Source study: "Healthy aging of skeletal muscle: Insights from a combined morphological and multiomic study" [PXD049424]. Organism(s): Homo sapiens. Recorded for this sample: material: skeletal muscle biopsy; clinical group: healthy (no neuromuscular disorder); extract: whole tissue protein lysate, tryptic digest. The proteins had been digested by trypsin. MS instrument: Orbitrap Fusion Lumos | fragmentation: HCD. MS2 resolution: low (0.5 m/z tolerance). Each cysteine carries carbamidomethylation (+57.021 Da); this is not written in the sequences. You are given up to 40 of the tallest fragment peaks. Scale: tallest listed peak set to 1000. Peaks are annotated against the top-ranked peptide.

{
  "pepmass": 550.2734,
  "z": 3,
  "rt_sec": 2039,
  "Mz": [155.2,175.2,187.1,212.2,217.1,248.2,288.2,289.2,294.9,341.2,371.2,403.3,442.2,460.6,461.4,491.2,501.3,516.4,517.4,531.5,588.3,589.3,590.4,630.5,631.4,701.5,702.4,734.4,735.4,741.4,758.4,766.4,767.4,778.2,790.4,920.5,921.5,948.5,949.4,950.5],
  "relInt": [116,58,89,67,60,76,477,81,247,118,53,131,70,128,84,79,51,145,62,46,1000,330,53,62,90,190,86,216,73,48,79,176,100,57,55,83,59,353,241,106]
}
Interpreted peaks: {"630.5": "y5", "758.4": "y6 +Q", "778.2": "b6", "631.4": "b10++", "741.4": "y6-NH3", "217.1": "a2"}
Candidate: DEEKM[+15.9949]EIQEIQLK
Assignment confidence: probable
Modifications: oxidation on M5
Elemental formula: C69H117N17O27S
Theoretical neutral mass: 1647.8026 Da
Explained intensity: 7%
Residues the ladder does not order: D1-E6, E9-I10, Q11-K13